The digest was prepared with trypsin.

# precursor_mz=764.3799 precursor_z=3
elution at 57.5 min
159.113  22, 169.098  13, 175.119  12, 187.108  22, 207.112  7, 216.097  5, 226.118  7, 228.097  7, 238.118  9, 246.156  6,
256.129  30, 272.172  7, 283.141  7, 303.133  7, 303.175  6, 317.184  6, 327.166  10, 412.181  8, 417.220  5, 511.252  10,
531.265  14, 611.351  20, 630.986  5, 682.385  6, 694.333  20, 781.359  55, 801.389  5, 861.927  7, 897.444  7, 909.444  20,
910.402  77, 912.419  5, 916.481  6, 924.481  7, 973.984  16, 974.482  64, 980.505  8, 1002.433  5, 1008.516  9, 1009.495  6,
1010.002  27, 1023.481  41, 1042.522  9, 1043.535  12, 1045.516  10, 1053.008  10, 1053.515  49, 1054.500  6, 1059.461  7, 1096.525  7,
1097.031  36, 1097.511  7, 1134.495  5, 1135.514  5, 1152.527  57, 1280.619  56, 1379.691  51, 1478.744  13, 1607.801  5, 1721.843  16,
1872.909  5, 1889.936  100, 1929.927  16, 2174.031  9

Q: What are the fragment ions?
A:
175.119	y_1 +R
246.156	y_2 +A
303.175	y_3 +G
417.220	y_4 +N
531.265	y_5 +N
694.333	y_6 +Y
781.359	y_7 +S
910.402	y_8 +E
1023.481	y_9 +I
1152.527	y_10 +E
1280.619	y_11 +K
1379.691	y_12 +V
1478.744	y_13 +V
1607.801	y_14 +E
1721.843	y_15 +N
1889.936	y_17 +PA
973.984	y_18^2+ +G
1009.495	y_19^2+ +A
1053.008	y_20^2+ +S
1096.525	y_21^2+ +S
187.108	b_2 +VS
1135.514	y_10-NH3
1872.909	y_17-NH3
1929.927	y_18-NH3
2174.031	y_21-H2O
169.098	b_2-H2O
256.129	b_3-H2O
327.166	b_4-H2O
159.113	a_2
216.097	SAG internal
226.118	AGP internal
283.141	PAN internal
412.181	PANE internal
511.252	PANEV internal

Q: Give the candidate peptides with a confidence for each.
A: VSSAGPANEVVKEIESYNNGAR [99%]

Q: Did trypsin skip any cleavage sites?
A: After K12; 1 in total.

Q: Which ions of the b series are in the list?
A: b2.

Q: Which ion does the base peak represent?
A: m/z 1889.936 is y_17: the last 17 residues (PANEVVKEIESYNNGAR), charge 1+.

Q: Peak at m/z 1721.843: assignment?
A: The peak at m/z 1721.843 belongs to y_15, i.e. the last 15 residues (NEVVKEIESYNNGAR), charge 1+.